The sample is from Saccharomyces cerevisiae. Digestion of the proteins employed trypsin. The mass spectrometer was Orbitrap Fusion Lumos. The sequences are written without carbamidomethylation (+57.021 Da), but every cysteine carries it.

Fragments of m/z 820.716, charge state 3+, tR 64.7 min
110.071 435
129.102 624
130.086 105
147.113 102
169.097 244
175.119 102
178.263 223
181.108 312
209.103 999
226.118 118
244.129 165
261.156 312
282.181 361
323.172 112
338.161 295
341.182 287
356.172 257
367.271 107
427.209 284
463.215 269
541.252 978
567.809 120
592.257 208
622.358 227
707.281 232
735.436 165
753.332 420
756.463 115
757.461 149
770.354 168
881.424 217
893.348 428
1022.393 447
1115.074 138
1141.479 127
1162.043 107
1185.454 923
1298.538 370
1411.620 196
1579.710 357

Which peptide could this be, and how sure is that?
HAFANPDKPALIYEADDESDNK
Probability: 99%
Alternatives: none

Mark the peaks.
110.071: imm(H), 129.102: y1-H2O, 130.086: y1-NH3, 147.113: y1, 169.097: int(PA), 181.108: a2, 209.103: b2, 244.129: y2-NH3, 261.156: y2, 282.181: int(PAL), 338.161: b3-H2O, 341.182: int(PDK), 356.172: b3, 427.209: b4, 463.215: y4, 541.252: b5, 592.257: y5, 622.358: int(PDKPAL), 707.281: y6, 753.332: b7, 881.424: b8, 893.348: y8, 1022.393: y9, 1162.043: y21^2, 1185.454: y10, 1298.538: y11, 1411.620: y12, 1579.710: y14

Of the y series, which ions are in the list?
y1, y2, y4, y5, y6, y8, y9, y10, y11, y12, y14 and y21.

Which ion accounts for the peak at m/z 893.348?
The ion at m/z 893.348 is y8, corresponding to the last 8 residues (ADDESDNK), charge 1+.